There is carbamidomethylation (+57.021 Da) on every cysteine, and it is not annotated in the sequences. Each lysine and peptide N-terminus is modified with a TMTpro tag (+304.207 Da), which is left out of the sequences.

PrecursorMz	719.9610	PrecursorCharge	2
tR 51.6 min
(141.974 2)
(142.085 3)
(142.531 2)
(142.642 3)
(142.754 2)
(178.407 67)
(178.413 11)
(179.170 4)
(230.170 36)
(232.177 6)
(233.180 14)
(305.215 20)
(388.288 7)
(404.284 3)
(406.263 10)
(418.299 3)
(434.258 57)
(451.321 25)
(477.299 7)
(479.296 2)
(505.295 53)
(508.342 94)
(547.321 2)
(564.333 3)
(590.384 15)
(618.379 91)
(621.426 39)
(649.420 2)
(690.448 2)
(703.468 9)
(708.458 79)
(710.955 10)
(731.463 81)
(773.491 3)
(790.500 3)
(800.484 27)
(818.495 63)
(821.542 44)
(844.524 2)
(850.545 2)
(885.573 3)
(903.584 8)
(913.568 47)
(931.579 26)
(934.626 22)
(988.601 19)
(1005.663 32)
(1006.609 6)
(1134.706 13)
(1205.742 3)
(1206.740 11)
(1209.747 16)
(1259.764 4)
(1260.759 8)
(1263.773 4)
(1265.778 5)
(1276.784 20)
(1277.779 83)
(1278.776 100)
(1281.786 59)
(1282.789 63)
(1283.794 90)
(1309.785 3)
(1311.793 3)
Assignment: EALLSIGK - 99%
Mods: only the fixed ones | Explained intensity: 57% | Bond coverage: 7 of 7 | Taxon: Homo sapiens | Neutral mass: 1437.907 Da | Order not fixed by the main ion series: none
Fragment annotation:
(141.974 2) none
(142.085 3) none
(142.531 2) none
(142.642 3) none
(142.754 2) none
(178.407 67) none
(178.413 11) none
(179.170 4) none
(230.170 36) none
(232.177 6) none
(233.180 14) none
(305.215 20) cleaved tag
(388.288 7) none
(404.284 3) none
(406.263 10) a1
(418.299 3) none
(434.258 57) b1
(451.321 25) y1
(477.299 7) a2
(479.296 2) none
(505.295 53) b2
(508.342 94) y2
(547.321 2) none
(564.333 3) none
(590.384 15) a3
(618.379 91) b3
(621.426 39) y3
(649.420 2) none
(690.448 2) y4-H2O
(703.468 9) a4
(708.458 79) y4
(710.955 10) precursor-H2O 2+
(731.463 81) b4
(773.491 3) none
(790.500 3) a5
(800.484 27) b5-H2O
(818.495 63) b5
(821.542 44) y5
(844.524 2) none
(850.545 2) none
(885.573 3) none
(903.584 8) a6
(913.568 47) b6-H2O
(931.579 26) b6
(934.626 22) y6
(988.601 19) b7
(1005.663 32) y7
(1006.609 6) none
(1134.706 13) none
(1205.742 3) none
(1206.740 11) none
(1209.747 16) none
(1259.764 4) none
(1260.759 8) none
(1263.773 4) none
(1265.778 5) none
(1276.784 20) none
(1277.779 83) none
(1278.776 100) none
(1281.786 59) none
(1282.789 63) none
(1283.794 90) none
(1309.785 3) none
(1311.793 3) none

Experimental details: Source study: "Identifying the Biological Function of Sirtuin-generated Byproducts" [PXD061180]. This one is from Homo sapiens. Sample details: strain: HCT116; material: cell lysate; extract: soluble fraction after 48-58 °C heat gradient; multiplexed treatments: water control, O-acetyl-ADP-ribose, ADP-ribose, nicotinamide, NAD, AMP (1 mM each). The protease used was trypsin. Tandem mass spectra were obtained on Orbitrap Fusion Lumos by means of HCD fragmentation.